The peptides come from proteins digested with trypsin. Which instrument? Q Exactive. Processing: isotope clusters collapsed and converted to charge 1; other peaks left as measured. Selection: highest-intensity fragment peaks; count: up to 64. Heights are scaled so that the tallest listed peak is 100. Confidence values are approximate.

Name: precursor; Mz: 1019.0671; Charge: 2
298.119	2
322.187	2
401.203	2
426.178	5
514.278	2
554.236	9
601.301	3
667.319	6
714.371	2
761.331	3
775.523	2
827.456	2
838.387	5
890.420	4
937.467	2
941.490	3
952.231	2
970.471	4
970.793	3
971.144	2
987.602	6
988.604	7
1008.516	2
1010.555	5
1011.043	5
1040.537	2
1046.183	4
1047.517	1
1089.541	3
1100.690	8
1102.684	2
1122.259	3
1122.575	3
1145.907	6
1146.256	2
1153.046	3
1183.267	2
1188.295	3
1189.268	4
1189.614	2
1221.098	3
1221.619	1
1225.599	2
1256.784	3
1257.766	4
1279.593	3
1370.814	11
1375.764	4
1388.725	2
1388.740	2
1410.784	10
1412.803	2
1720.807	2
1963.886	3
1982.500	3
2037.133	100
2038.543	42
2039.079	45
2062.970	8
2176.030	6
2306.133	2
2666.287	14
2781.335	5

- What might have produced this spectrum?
  (-17.03)-QWQQINGVLPDKIIVFR - 0.99

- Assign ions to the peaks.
  298.12 b2, 322.19 y2, 426.18 b3, 554.24 b4, 667.32 b5, 775.52 y6, 838.39 b7, 937.47 b8, 987.60 y8, 988.60 y8 iso1, 1010.56 p-NH3 2+, 1100.69 y9, 1256.78 y11, 1370.81 y12, 2037.13 p

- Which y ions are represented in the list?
  y2, y6, y8, y9, y11 and y12.

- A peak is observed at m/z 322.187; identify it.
  The peak at m/z 322.187 is y2: the last 2 residues (FR), charge 1+.

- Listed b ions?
  b2, b3, b4, b5, b7 and b8.

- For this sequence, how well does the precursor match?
  Computed m/z 1019.0676, giving -0.5 ppm error.